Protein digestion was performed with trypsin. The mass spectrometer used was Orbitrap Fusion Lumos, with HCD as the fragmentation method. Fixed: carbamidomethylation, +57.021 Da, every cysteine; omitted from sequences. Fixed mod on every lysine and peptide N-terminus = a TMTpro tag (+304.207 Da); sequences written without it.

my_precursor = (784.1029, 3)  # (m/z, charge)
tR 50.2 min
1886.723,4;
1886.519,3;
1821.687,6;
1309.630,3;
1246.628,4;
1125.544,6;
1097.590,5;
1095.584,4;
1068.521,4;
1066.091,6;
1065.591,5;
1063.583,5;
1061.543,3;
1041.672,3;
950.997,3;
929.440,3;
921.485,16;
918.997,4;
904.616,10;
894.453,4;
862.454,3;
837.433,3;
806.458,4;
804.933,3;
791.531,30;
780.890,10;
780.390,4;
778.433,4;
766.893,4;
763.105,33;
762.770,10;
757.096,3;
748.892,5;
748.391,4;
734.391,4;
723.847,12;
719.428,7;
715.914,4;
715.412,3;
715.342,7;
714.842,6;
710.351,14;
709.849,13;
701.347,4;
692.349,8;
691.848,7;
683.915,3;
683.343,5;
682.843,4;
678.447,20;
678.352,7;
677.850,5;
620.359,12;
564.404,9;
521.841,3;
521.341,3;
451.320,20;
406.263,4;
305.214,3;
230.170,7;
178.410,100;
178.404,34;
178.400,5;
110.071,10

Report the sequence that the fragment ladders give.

Precursor record: m/z 784.1029 | charge 3+ | neutral mass 2349.287 Da.

y series, C-terminal residue first, counted from water plus a proton (19.018):
y1 451.320: +432.302 = K(+304.21)
y2 564.404: +113.084 = L/I
y3 678.447: +114.043 = N
y4 791.531: +113.084 = L/I
y5 904.616: +113.085 = L/I
y6 1041.672: +137.056 = H
Taking the last y ion from MH+ leaves 1308.62 = an open gap

With a proton (1.007) as the starting point, the b ladder from the N-terminus reads:
b1 406.263: +405.256 = T with the terminal +304.21
b3 620.359: +214.096 = perhaps D + V (order unknown)
b4 719.428: +99.069 = V
b5 806.458: +87.030 = S
b6 921.485: +115.027 = D
b7 1068.521: +147.036 = M(+15.99)
b8 1125.544: +57.023 = G
b10 1309.630: +184.086 = perhaps P + S (order unknown)

Putting the steps together: T{214.096}VSDM(+15.99)G{184.086}HLLNLK. This is not a full sequence. L is written for L/I.

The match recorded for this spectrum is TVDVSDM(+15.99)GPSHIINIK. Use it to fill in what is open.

214.096: VD, 214.095 by calculation
184.086: PS, 184.085 by calculation
Peptide mass: 2349.286 Da (calculated).

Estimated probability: 0.99
Peak identities: 451.320 -> y1; 564.404 -> y2; 678.447 -> y3; 791.531 -> y4; 904.616 -> y5; 1041.672 -> y6; 521.341 -> y6²⁺; 715.412 -> y10²⁺; 406.263 -> b1; 620.359 -> b3; 719.428 -> b4; 806.458 -> b5; 921.485 -> b6; 1068.521 -> b7; 1125.544 -> b8; 1309.630 -> b10; 723.847 -> b11²⁺; 780.390 -> b12²⁺; 1061.543 -> b8-CH4SO; 714.842 -> b11-H2O²⁺; 762.770 -> precursor-CH4SO³⁺; 778.433 -> precursor-NH3³⁺; 110.071 -> H immonium; 305.214 -> tag ion; 521.841 -> y6²⁺ iso1; 715.342 -> b11-H2O²⁺ iso1; 715.914 -> y10²⁺ iso1